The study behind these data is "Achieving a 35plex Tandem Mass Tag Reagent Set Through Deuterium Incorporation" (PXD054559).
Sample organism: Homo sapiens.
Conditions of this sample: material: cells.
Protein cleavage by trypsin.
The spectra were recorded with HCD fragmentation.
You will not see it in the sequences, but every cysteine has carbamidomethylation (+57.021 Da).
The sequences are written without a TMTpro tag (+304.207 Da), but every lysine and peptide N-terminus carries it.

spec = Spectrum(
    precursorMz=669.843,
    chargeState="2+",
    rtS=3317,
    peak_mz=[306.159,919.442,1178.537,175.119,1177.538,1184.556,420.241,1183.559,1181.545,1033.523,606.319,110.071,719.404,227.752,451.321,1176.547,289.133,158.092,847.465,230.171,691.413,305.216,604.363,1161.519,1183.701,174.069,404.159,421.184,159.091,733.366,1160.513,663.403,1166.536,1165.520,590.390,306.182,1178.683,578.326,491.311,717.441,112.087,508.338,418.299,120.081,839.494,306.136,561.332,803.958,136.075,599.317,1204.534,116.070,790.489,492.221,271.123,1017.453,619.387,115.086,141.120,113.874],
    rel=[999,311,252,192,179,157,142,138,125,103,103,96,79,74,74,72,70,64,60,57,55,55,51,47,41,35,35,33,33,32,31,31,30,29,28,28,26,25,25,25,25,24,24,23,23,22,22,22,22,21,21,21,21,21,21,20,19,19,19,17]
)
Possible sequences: {"DWLQADMR": 0.99}
Molecular formula: C52[13C]7H92N14[15N]2O17S
Calculated monoisotopic mass: 1337.6723 Da
Matched intensity: 55%
Bond coverage: 7 of 7
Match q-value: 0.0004
Taxon: Homo sapiens
Residues whose order the peaks leave open: none
Fragment assignments: 112.087 = imm R-NH3; 158.092 = y1-NH3; 159.091 = imm W; 175.119 = y1; 289.133 = y2-NH3; 305.216 = cleaved tag; 306.159 = y2; 404.159 = y3-NH3; 420.241 = b1; 421.184 = y3; 492.221 = y4; 578.326 = a2; 606.319 = b2; 691.413 = a3; 719.404 = b3; 733.366 = y6; 847.465 = b4; 919.442 = y7; 1033.523 = b6